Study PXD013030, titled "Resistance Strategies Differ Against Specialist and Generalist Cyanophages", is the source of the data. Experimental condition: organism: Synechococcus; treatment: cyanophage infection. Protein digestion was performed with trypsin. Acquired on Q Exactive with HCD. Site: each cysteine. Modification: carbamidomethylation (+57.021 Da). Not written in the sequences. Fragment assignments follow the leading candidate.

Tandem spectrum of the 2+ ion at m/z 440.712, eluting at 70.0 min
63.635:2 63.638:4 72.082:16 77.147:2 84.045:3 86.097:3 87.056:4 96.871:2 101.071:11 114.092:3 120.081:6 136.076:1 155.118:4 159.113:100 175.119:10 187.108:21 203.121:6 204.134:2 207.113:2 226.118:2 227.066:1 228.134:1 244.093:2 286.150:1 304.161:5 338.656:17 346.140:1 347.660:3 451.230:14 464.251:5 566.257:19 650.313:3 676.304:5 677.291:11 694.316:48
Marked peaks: 175.119 [y1 +R], 304.161 [y2 +E], 451.230 [y3 +F], 566.257 [y4 +D], 694.316 [y5 +Q], 347.660 [y5++], 187.108 [b2 +SV], 286.150 [y2-H2O], 676.304 [y5-H2O], 677.291 [y5-NH3], 338.656 [y5-H2O++], 159.113 [a2], 228.134 [VQ internal], 244.093 [QD internal], 72.082 [imm(V)], 84.045 [imm(E-H2O)], 101.071 [imm(Q)], 120.081 [imm(F)]
Suggested sequence: SVQDFER
Match confidence: confident, 99%
Mods: none
Calculated monoisotopic mass: 879.4086 Da
Matched intensity: 86%
Precursor neutral mass: 879.409 Da
Order not fixed by the main ion series: S1-V2